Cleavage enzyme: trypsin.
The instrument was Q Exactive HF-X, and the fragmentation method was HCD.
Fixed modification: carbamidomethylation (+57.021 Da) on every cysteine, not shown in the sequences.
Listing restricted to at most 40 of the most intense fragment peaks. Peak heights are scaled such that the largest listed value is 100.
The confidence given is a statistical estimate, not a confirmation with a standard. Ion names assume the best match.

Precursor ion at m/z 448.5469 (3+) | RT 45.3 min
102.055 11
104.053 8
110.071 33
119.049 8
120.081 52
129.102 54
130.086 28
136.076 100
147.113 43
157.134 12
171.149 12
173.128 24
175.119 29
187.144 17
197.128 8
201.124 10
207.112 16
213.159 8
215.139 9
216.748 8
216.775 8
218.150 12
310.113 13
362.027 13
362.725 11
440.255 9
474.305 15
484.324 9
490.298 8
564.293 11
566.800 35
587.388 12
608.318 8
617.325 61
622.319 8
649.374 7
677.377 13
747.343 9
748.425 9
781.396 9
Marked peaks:
m/z 147.113: y1
m/z 129.102: y1-H2O
m/z 130.086: y1-NH3
m/z 102.055: immonium E
m/z 110.071: immonium H
m/z 120.081: immonium F
m/z 136.076: immonium Y
Ranking: {"YNEFHTLYEK": 0.60}